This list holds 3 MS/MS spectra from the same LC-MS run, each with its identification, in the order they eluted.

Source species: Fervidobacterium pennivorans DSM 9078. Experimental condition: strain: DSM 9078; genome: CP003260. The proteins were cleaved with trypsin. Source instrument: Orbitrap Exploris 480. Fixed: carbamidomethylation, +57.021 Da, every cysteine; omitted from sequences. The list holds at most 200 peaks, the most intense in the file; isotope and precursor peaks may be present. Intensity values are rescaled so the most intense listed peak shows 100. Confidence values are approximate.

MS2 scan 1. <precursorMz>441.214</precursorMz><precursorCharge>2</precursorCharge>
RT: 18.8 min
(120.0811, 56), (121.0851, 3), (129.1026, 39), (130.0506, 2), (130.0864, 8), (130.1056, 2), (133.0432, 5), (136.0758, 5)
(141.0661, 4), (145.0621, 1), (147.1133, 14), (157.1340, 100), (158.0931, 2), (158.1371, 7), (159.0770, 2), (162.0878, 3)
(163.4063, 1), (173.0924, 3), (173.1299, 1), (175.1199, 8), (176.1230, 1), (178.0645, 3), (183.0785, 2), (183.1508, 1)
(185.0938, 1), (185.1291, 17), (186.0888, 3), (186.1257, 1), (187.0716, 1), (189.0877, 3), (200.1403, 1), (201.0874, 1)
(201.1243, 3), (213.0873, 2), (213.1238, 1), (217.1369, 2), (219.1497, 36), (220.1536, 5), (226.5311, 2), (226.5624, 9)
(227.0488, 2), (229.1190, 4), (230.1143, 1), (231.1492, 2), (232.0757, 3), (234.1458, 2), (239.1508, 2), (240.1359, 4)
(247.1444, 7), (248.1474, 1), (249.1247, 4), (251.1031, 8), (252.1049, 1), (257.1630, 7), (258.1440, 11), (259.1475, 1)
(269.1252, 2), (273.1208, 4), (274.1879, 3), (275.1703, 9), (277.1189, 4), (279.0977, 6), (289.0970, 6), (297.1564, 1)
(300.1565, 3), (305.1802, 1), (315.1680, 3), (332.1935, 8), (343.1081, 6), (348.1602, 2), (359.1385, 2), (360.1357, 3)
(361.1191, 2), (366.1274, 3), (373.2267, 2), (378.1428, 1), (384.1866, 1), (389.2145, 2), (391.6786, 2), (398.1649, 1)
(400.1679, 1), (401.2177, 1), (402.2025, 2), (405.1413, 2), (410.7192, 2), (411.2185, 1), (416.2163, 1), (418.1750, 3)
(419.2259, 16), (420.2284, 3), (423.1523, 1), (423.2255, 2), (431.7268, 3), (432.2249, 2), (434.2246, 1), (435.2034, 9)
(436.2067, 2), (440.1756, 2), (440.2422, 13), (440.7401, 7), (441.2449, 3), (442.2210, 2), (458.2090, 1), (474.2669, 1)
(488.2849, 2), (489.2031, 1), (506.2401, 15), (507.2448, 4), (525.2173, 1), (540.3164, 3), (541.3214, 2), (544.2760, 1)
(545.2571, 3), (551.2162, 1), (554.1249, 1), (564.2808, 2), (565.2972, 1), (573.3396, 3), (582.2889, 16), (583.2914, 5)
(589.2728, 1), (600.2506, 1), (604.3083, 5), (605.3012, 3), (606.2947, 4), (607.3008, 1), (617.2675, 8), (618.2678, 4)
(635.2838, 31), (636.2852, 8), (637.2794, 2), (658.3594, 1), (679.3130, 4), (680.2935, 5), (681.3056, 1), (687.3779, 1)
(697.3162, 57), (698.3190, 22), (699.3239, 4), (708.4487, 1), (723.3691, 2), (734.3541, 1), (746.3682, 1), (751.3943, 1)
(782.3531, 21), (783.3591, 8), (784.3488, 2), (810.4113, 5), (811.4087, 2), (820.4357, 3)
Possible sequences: {"VFEACQK": 0.99}
Molecular formula: C38H60N10O12S
Explained intensity: 39%
Bonds covered: 6 of 6
Taxon: Fervidobacterium pennivorans
Precursor neutral mass: 880.413 Da
Marked peaks: 147.1133 [y1], 275.1703 [y2], 435.2034 [y3], 506.2401 [y4], 635.2838 [y5], 782.3531 [y6], 391.6786 [y6^2+], 247.1444 [b2], 129.1026 [y1-H2O], 130.0864 [y1-NH3], 257.1630 [y2-H2O], 258.1440 [y2-NH3], 418.1750 [y3-NH3], 617.2675 [y5-H2O], 219.1497 [a2], 343.1081 [internal EAC-H2O], 360.1357 [internal ACQ], 361.1191 [internal EAC], 120.0811 [imm(F)], 133.0432 [imm(C(cam))], 121.0851 [imm(F) M+1], 130.1056 [y1-H2O M+1], 220.1536 [a2 M+1], 248.1474 [b2 M+1], 259.1475 [y2-NH3 M+1], 436.2067 [y3 M+1], 507.2448 [y4 M+1], 618.2678 [y5-H2O M+1], 636.2852 [y5 M+1], 783.3591 [y6 M+1]
Another precursor seems to contribute: AIDYSGQK (2+), giving 185.1291 [b2], 300.1565 [b3], 332.1935 [y3], 419.2259 [y4], 582.2889 [y5], 697.3162 [y6]

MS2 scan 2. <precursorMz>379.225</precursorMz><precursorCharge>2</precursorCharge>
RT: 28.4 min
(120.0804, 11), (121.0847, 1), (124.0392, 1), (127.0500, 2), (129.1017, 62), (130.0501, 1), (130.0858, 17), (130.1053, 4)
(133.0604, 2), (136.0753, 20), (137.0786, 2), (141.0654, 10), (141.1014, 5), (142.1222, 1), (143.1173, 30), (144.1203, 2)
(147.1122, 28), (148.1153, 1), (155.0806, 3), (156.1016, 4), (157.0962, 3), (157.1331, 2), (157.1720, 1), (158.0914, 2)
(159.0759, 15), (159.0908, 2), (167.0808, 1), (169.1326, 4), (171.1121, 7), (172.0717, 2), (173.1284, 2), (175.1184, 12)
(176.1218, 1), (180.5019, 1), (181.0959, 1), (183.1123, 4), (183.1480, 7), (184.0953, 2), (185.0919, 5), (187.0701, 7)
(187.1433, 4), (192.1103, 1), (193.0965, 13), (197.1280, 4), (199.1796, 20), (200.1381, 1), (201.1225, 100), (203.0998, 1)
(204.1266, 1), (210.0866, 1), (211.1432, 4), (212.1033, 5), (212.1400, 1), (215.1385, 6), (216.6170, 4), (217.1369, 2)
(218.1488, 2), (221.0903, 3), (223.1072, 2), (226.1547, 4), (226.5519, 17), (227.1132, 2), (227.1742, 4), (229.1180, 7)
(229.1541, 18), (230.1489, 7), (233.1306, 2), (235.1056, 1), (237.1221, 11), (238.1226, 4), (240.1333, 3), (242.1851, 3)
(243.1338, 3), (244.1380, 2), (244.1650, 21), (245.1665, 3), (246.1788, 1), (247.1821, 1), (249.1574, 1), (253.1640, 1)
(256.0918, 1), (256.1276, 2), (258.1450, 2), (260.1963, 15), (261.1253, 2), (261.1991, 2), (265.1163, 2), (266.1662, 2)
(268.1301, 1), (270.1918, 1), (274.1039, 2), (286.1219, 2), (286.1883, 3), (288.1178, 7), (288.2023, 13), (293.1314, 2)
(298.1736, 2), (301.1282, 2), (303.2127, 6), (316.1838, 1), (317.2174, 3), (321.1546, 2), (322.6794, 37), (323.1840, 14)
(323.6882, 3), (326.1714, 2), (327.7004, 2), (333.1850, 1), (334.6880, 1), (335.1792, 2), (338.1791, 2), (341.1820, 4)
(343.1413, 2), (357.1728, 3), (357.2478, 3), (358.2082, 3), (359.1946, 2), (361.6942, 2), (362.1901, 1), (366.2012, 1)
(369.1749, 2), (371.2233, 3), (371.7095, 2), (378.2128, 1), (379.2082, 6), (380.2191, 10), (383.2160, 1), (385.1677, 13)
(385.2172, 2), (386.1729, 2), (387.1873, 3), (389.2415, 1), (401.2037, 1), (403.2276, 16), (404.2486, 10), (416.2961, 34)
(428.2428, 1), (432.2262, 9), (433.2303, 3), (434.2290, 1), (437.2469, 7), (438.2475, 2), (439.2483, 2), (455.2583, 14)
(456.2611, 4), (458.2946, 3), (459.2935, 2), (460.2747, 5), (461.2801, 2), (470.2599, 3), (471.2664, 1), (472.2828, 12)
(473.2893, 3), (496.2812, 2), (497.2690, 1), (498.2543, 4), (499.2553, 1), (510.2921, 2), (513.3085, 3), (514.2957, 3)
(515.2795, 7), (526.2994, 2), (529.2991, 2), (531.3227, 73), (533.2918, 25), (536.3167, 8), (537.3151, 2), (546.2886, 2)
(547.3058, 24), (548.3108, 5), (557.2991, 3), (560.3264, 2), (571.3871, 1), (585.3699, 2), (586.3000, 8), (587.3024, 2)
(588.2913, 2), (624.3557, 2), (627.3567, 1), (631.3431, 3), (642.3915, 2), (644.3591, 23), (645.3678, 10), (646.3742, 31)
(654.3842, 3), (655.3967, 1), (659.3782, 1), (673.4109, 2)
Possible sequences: {"LPSAELK": 0.98}
Molecular formula: C34H60N8O11
Explained intensity: 24%
Bonds covered: 6 of 6
Taxon: Fervidobacterium pennivorans
Precursor neutral mass: 756.435 Da
Marked peaks: 147.1122 [y1], 260.1963 [y2], 389.2415 [y3], 460.2747 [y4], 547.3058 [y5], 644.3591 [y6], 322.6794 [y6^2+], 211.1432 [b2], 298.1736 [b3], 498.2543 [b5], 129.1017 [y1-H2O], 130.0858 [y1-NH3], 242.1851 [y2-H2O], 371.2233 [y3-H2O], 529.2991 [y5-H2O], 183.1480 [a2], 470.2599 [a5], 130.1053 [y1-H2O M+1], 148.1153 [y1 M+1], 261.1991 [y2 M+1], 323.1840 [y6^2+ M+1], 323.6882 [y6^2+ M+2], 461.2801 [y4 M+1], 471.2664 [a5 M+1], 499.2553 [b5 M+1], 548.3108 [y5 M+1], 645.3678 [y6 M+1]

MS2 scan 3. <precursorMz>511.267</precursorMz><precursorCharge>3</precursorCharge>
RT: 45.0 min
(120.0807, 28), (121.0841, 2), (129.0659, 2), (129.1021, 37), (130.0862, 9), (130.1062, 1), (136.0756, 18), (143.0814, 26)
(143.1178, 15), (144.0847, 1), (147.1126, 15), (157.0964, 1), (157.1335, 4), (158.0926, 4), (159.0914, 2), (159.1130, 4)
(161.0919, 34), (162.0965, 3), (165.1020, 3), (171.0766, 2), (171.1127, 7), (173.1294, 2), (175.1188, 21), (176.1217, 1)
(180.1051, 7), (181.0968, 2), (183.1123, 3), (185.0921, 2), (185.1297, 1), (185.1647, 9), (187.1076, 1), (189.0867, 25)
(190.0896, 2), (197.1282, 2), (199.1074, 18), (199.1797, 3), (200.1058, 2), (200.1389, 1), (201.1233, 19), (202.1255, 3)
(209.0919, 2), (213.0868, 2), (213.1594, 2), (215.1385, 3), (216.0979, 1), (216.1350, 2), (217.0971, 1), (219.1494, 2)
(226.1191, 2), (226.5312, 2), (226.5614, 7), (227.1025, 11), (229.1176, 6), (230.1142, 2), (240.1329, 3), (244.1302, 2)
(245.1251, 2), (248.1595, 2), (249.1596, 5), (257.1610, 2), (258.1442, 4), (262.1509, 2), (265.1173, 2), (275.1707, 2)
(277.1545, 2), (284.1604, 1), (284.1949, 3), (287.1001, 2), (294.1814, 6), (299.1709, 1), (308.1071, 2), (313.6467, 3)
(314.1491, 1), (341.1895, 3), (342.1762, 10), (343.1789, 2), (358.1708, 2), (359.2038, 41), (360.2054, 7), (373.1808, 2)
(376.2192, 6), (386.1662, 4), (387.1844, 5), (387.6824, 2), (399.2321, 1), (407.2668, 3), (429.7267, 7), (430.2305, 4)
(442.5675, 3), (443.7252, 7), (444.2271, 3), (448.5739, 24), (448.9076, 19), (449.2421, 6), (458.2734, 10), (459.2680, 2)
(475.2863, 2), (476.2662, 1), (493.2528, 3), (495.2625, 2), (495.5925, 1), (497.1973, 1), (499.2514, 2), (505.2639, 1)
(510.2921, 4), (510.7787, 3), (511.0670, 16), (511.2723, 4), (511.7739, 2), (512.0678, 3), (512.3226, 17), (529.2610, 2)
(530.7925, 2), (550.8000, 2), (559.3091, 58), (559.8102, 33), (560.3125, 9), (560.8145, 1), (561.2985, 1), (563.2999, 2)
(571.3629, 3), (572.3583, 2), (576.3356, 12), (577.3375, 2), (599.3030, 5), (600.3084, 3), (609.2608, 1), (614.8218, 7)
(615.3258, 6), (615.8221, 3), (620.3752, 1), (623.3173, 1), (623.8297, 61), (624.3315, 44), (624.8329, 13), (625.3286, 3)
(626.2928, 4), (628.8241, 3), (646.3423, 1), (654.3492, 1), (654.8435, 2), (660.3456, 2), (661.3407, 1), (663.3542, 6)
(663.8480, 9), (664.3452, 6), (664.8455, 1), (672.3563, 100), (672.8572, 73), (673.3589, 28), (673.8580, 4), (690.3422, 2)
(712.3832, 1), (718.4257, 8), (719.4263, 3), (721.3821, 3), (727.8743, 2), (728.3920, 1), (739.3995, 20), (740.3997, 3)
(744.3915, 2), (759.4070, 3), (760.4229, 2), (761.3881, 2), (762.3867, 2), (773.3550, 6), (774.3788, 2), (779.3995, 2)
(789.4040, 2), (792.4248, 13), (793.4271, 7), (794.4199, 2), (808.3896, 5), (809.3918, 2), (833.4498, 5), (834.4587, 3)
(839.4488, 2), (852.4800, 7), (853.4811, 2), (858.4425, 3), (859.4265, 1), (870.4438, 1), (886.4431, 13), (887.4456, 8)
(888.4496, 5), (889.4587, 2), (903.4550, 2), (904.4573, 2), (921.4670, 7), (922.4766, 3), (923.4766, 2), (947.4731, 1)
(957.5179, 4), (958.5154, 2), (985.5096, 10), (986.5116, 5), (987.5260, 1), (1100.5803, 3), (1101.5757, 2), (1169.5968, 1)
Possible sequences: {"STPEGARDFLVPSR": 0.99}
Molecular formula: C66H106N20O22
Explained intensity: 59%
Bonds covered: 10 of 13
Taxon: Fervidobacterium pennivorans
Precursor neutral mass: 1530.779 Da
Marked peaks: 175.1188 [y1], 262.1509 [y2], 359.2038 [y3], 180.1051 [y3^2+], 458.2734 [y4], 718.4257 [y6], 833.4498 [y7], 530.7925 [y9^2+], 559.3091 [y10^2+], 623.8297 [y11^2+], 672.3563 [y12^2+], 448.5739 [y12^3+], 189.0867 [b2], 158.0926 [y1-NH3], 245.1251 [y2-NH3], 341.1895 [y3-H2O], 342.1762 [y3-NH3], 1100.5803 [y10-NH3], 550.8000 [y10-NH3^2+], 614.8218 [y11-H2O^2+], 663.3542 [y12-H2O^2+], 663.8480 [y12-NH3^2+], 171.0766 [b2-H2O], 161.0919 [a2], 258.1442 [a3], 505.2639 [precursor-H2O^3+], 129.0659 [internal GA], 157.0964 [internal PS-CO], 171.1127 [internal TP-CO], 181.0968 [internal TP-H2O], 185.0921 [internal PS], 185.1647 [internal LV-CO], 197.1282 [internal VP], 199.1074 [internal TP], 209.0919 [internal PE-H2O], 213.1594 [internal LV], 227.1025 [internal PE], 284.1604 [internal VPS], 626.2928 [internal PEGARD], 120.0807 [imm(F)], 121.0841 [imm(F) M+1], 162.0965 [a2 M+1], 176.1217 [y1 M+1], 190.0896 [b2 M+1], 343.1789 [y3-NH3 M+1], 360.2054 [y3 M+1], 448.9076 [y12^3+ M+1], 449.2421 [y12^3+ M+2], 559.8102 [y10^2+ M+1], 560.3125 [y10^2+ M+2], 560.8145 [y10^2+ M+3], 615.3258 [y11-H2O^2+ M+1], 615.8221 [y11-H2O^2+ M+2], 624.3315 [y11^2+ M+1], 624.8329 [y11^2+ M+2], 664.3452 [y12-NH3^2+ M+1], 664.8455 [y12-NH3^2+ M+2], 672.8572 [y12^2+ M+1], 673.3589 [y12^2+ M+2], 673.8580 [y12^2+ M+3], 719.4263 [y6 M+1], 834.4587 [y7 M+1], 1101.5757 [y10-NH3 M+1]